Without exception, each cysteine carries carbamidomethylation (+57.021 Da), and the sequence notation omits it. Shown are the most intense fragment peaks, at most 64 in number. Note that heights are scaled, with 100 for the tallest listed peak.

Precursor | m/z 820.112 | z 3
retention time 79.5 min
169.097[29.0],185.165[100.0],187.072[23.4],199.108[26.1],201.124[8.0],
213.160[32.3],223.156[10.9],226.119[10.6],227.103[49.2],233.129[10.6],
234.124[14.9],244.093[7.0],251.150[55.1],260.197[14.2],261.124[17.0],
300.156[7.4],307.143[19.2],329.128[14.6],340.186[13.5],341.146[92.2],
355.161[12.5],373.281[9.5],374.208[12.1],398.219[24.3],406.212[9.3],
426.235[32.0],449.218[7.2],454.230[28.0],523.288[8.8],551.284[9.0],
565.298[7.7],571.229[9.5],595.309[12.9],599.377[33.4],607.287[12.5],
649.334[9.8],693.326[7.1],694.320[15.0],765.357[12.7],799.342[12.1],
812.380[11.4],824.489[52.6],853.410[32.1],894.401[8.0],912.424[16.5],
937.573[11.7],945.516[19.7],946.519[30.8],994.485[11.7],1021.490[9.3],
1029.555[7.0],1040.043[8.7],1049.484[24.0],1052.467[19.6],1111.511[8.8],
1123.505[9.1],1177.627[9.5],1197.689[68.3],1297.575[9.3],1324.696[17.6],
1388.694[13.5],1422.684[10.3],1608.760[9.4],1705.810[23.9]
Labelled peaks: y2 +LK 260.197; y3 +L 373.281; y5 +PE 599.377; y7 +PQ 824.489; y8 +L 937.573; y10 +PY 1197.689; b2 +IV 213.160; a2 185.165; PAC internal 329.128; PEL internal 340.186; QPE internal 355.161; PYL internal 374.208; PQPEL internal 565.298; PACNQ internal 571.229
Shortlist:
  IVPACNQVELHPYLPQPELLK | strong
PTMs: only the fixed ones
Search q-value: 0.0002
Neutral mass: 2457.314 Da
Likely also present: DAIPENLPPLTADFAEDKDVCK, charge 3, m/z 820.07; its peaks: b2 187.072; b3 300.156; y2 307.143; y3 406.212; y5 649.334; y9 1111.511; y11 1297.575; y14 1608.760; y15 1705.810

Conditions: The digestion used trypsin. MS/MS acquired on Q Exactive.